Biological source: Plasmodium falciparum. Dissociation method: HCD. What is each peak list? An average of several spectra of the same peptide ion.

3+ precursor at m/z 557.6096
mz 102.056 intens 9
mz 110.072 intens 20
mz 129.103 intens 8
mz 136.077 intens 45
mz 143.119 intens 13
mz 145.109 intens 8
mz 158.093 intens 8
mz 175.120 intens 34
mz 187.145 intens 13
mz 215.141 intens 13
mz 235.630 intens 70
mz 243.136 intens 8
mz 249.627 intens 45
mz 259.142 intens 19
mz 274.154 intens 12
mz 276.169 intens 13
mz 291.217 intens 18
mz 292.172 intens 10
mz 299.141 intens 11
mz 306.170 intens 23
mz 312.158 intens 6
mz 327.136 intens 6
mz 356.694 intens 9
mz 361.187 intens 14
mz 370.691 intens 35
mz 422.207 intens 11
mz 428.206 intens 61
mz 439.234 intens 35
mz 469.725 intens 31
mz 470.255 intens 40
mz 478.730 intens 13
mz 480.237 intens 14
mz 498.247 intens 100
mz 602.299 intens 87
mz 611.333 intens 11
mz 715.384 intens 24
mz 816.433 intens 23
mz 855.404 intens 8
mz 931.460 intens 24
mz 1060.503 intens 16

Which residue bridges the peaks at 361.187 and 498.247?
Gap: 137.060 | Match: histidine (H) | Residue mass: 137.059

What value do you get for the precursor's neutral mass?
1669.807 Da; that is (m/z − 1.00728) times 3.

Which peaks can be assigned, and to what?
102.056  immonium E
110.072  immonium H
136.077  immonium Y
145.109  whole tag
158.093  y1-17
175.120  y1
187.145  TI-28 internal
215.141  TI internal
243.136  LE internal
249.627  b3(2+)
259.142  y2-17
274.154  b1
276.169  y2
299.141  YY-28 internal
306.170  b4(2+)
327.136  YY internal
361.187  b2
370.691  b5(2+)
422.207  y3-17
428.206  b6(2+)
439.234  y3
469.725  b7-18(2+)
470.255  a3
478.730  b7(2+)
480.237  b3-18
498.247  b3
602.299  y4
611.333  b4
715.384  y5
816.433  y6
855.404  b6
931.460  y7
1060.503  y8

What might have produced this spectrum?
(itraq4)-ESHLEDTIYYTR (confidence 99%)

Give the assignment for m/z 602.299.
m/z: 602.299 | Ion: y4 | Description: the last 4 residues (YYTR), charge 1+

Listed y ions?
y1, y2, y3, y4, y5, y6, y7 and y8.

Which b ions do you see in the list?
b1, b2, b3, b4, b5, b6 and b7.